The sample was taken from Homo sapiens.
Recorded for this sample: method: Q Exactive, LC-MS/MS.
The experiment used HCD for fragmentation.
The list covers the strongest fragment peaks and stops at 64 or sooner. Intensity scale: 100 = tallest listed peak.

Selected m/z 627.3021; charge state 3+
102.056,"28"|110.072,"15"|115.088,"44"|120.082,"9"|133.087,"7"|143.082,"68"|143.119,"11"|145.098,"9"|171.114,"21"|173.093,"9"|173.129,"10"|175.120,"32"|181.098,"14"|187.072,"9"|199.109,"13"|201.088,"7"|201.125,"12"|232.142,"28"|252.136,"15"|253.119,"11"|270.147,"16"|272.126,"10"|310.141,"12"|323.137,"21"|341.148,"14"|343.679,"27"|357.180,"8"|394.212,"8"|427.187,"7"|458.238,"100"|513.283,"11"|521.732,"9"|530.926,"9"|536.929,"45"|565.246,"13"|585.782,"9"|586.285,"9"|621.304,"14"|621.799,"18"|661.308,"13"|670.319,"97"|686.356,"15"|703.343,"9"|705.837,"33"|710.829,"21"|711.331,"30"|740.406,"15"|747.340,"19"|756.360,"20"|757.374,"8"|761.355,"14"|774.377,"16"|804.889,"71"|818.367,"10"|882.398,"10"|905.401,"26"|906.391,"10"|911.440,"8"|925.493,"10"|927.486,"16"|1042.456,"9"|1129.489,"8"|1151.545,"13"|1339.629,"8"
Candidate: AAEPTAPLSHSASSDPADR [99%]
Theoretical neutral mass: 1878.8708 Da | Precursor mass error: +7.3 ppm | Matched intensity: 68% | Measured neutral mass: 1878.884 Da
Matched peaks:
  175.120 y1
  181.098 y3^2+
  458.238 y4
  747.340 y7
  818.367 y8
  905.401 y9
  1042.456 y10
  521.732 y10^2+
  1129.489 y11
  565.246 y11^2+
  621.799 y12^2+
  1339.629 y13
  670.319 y13^2+
  705.837 y14^2+
  756.360 y15^2+
  804.889 y16^2+
  536.929 y16^3+
  143.082 b2
  272.126 b3
  661.308 y13-H2O^2+
  115.088 a2
  621.304 precursor-H2O^3+
  145.098 internal-TA-CO
  171.114 internal-PT-CO
  173.093 internal-TA
  173.129 internal-LS-CO
  187.072 internal-AD
  199.109 internal-PT
  201.088 internal-AE
  201.125 internal-LS
  252.136 internal-PTA-H2O
  270.147 internal-PTA
  102.056 imm E
  110.072 imm H